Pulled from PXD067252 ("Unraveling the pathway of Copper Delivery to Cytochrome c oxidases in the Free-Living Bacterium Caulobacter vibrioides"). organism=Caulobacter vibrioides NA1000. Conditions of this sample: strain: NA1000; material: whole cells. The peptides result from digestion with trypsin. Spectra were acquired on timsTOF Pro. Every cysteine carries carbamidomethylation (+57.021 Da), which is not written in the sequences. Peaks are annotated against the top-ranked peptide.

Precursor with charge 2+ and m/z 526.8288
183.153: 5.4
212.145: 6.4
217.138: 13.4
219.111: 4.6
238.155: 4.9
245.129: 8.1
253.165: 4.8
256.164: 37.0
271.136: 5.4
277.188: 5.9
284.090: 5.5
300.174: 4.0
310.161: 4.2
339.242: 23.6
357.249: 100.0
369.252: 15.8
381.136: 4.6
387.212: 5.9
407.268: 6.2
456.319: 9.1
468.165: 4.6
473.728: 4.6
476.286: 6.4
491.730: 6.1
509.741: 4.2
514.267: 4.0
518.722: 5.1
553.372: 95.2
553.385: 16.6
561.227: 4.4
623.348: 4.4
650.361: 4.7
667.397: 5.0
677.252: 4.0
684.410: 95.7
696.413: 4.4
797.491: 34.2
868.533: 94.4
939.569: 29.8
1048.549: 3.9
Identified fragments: 357.249 y3, 684.410 y6, 553.372 y5, 868.533 y8, 256.164 b3, 797.491 y7, 939.569 y9, 339.242 y3-H2O, 369.252 b4, 456.319 y4, 407.268 int(PVPI), 277.188 y5^2, 238.155 b3-H2O, 696.413 b7
ID: LAALMPVPIK
P(correct): 99%
Formula: C50H89N11O11S; Calculated mass: 1051.6464 Da; Mass error: -3.2 ppm; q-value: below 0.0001; Organism: Caulobacter vibrioides; Observed mass: 1051.643 Da; Order taken from the database: P8-K10